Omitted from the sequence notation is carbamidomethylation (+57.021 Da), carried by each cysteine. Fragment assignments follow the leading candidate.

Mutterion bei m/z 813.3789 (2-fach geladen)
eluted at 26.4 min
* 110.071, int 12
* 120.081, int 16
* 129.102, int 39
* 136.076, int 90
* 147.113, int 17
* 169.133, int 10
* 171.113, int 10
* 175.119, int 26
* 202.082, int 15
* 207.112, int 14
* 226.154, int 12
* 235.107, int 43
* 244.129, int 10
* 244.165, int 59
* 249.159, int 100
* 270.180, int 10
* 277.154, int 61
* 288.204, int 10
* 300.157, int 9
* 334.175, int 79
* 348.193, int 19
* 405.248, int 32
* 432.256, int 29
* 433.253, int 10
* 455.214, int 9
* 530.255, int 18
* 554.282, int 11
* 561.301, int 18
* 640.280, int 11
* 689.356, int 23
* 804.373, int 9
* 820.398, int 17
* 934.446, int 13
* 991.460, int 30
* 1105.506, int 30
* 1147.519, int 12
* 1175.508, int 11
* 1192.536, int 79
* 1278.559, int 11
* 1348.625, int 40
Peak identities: 147.11 -> y1 +K; 244.17 -> y2 +P; 1147.52 -> y9; 1278.56 -> y10 +M; 235.11 -> b2 +YA; 348.19 -> b3 +I; 129.10 -> y1-H2O; 226.15 -> y2-H2O; 207.11 -> a2; 804.37 -> prec-H2O^2; 110.07 -> immonium H; 136.08 -> immonium Y
Top hit: YAIMCVQHDYTPK 90%
Modifications: only the fixed ones
Theoretical neutral mass: 1624.7378 Da
Intensity explained: 31%
Precursor neutral mass: 1624.743 Da
Order not shown by the fragments: Y1-A2, C5-T11

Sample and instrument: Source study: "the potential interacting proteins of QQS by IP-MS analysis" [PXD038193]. In terms of species, the sample is from Arabidopsis thaliana. The sample: material: anthers; time: flower stage 12-15; genotype: wild type; extract: anti-FLAG immunoprecipitation. enzyme=trypsin. Instrument and fragmentation method: LTQ, HCD.